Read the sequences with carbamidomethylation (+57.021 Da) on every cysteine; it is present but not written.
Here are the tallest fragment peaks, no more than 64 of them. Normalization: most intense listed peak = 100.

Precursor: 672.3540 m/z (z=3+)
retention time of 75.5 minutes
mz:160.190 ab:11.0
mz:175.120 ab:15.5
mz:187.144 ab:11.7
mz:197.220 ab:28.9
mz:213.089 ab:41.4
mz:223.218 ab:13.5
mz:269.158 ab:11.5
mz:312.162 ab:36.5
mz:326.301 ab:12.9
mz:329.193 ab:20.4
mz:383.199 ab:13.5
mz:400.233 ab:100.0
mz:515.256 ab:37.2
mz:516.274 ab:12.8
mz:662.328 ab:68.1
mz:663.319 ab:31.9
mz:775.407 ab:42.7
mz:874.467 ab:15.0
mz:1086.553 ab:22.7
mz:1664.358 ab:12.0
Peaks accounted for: 175.12 -> y1, 187.14 -> a2, 213.09 -> int PD, 312.16 -> y3-NH3, 329.19 -> y3, 383.20 -> y4-NH3, 400.23 -> y4, 515.26 -> y5, 662.33 -> y6, 775.41 -> y7, 874.47 -> y8, 1086.55 -> y10
Putative peptide: ITTAIEAGTAPDVLFDAPGR
Assignment confidence: probable
Modified residues: none
Chemical formula: C89H143N23O30
Share of listed intensity explained: 76%
Bond coverage: 8 of 19
Organism: Streptococcus pneumoniae
Measured neutral mass: 2014.040 Da
Stretches of unproven order: I1-A10, P11-D12, P18-G19

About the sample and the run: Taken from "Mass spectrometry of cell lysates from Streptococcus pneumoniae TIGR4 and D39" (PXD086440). Species in the dataset: Streptococcus pneumoniae TIGR4 and Streptococcus pneumoniae D39. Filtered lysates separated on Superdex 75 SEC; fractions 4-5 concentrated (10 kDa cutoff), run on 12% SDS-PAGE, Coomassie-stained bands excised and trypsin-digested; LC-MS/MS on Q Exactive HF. Conditions of this sample: strain: TIGR4; genotype: wild type; material: cell lysate; extract: size-exclusion fractions 4-5, >10 kDa, SDS-PAGE band. The digest was prepared with trypsin. What were the spectra measured on? Q Exactive HF.